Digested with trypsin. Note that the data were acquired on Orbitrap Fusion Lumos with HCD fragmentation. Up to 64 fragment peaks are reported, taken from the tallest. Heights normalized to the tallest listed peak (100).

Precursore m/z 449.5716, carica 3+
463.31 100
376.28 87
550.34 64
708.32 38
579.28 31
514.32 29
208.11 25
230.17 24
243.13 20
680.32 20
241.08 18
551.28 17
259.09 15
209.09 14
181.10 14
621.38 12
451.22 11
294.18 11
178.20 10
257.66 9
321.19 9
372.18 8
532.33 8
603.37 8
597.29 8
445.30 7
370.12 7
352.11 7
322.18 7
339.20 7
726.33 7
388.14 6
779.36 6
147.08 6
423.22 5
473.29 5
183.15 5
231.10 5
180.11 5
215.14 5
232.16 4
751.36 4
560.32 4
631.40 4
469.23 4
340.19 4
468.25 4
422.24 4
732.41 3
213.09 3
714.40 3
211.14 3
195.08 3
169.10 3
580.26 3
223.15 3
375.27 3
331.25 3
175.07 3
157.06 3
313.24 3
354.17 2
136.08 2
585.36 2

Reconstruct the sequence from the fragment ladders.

The 3+ precursor ion, m/z 449.5716, has neutral mass 1345.693 Da.

Series: y; read from: C-terminus; start: water plus a proton (19.018):
y1 376.28: +357.26 = K(+229.16)
y2 463.31: +87.03 = S
y3 550.34: +87.03 = S
y4 621.38: +71.04 = A
From the last y ion to the whole peptide (MH+): 725.32 = residues left unassigned

b ions in order from the N-terminus, measured from a proton (1.007):
b ion 339.20: +338.19 = residues left unassigned
b ion 468.25: +129.05 = E
b ion 597.29: +129.04 = E
b ion 726.33: +129.04 = E

Putting the steps together: {338.19}EEEASSK[+229.1629]. This is not a full sequence.

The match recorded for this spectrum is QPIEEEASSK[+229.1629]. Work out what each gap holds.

- QPI: calculated 338.195, observed 338.19
Its calculated mass is 1345.693 Da, and the precursor gives 1345.693.

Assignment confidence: 99%
Peak labels: 376.28 y1+ | 463.31 y2+ | 232.16 y2++ | 550.34 y3+ | 621.38 y4+ | 339.20 b3+ | 468.25 b4+ | 597.29 b5+ | 726.33 b6+ | 445.30 y2-H2O+ | 223.15 y2-H2O++ | 532.33 y3-H2O+ | 603.37 y4-H2O+ | 732.41 y5-H2O+ | 208.11 b2-H2O+ | 209.09 b2-NH3+ | 321.19 b3-H2O+ | 322.18 b3-NH3+ | 451.22 b4-NH3+ | 579.28 b5-H2O+ | 580.26 b5-NH3+ | 708.32 b6-H2O+ | 779.36 b7-H2O+ | 147.08 int. SS-CO | 157.06 int. SS-H2O | 175.07 int. SS | 183.15 int. PI-CO | 211.14 int. PI | 215.14 int. IE-CO | 231.10 int. EE-CO | 241.08 int. EE-H2O | 243.13 int. IE | 259.09 int. EE | 340.19 int. PIE | 354.17 int. IEE-H2O | 370.12 int. EEE-H2O | 372.18 int. IEE | 388.14 int. EEE | 469.23 int. PIEE | 230.17 whole tag